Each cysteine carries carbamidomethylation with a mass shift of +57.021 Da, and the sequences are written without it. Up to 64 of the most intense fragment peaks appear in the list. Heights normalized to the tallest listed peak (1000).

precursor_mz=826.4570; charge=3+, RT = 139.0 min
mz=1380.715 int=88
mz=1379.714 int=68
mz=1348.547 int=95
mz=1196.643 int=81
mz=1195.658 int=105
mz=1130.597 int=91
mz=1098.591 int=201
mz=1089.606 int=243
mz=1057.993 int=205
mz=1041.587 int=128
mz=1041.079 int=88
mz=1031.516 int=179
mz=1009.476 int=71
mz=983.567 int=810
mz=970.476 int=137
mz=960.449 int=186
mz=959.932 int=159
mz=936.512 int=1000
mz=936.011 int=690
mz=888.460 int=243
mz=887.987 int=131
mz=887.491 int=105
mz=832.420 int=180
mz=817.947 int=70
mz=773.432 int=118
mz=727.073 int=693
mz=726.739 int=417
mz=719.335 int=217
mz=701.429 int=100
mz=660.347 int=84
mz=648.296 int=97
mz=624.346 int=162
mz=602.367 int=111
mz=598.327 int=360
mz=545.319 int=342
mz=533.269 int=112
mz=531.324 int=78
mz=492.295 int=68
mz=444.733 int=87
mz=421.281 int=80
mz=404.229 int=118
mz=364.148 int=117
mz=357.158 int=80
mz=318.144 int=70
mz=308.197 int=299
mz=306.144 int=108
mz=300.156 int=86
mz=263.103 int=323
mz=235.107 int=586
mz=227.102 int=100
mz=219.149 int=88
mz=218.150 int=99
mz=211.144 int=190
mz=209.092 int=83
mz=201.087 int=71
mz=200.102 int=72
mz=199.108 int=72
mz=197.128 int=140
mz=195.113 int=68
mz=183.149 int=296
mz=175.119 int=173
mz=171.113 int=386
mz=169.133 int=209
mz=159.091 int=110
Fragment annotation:
175.12: y1 +R
545.32: y4 +WAL
660.35: y5 +D
773.43: y6 +L
983.57: y8 +PL
1098.59: y9 +D
1379.71: y12 +GSH
887.49: y16²⁺
936.01: y17²⁺ +P
1041.08: y19²⁺ +PL
1089.61: y20²⁺ +P
726.74: y20³⁺
171.11: b2 +VA
300.16: b3 +E
308.20: internal PPL
421.28: internal LPPI
159.09: imm W
727.07: y20³⁺ M+1
887.99: y16²⁺ M+1
936.51: y17²⁺ M+1
1041.59: y19²⁺ M+1
1380.72: y12 M+1
Candidate peptides:
* VAEPPLPPILAGSHDPLLDWALR: 99%
Modifications: none; Chemical formula: C116H181N29O31; Error: +0.5 ppm; Matched intensity: 51%; Bond coverage: 12 of 22; Protein's organism: Ruegeria pomeroyi; Precursor neutral mass: 2476.349 Da

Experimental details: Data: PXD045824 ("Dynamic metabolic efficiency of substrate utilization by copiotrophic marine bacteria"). Organisms in this study: Alteromonas macleodii and Ruegeria pomeroyi DSS-3. Sample details: strain: DSS-3; material: cells; medium: glucose + acetate. The protease used was trypsin. Instrument used: Orbitrap Fusion.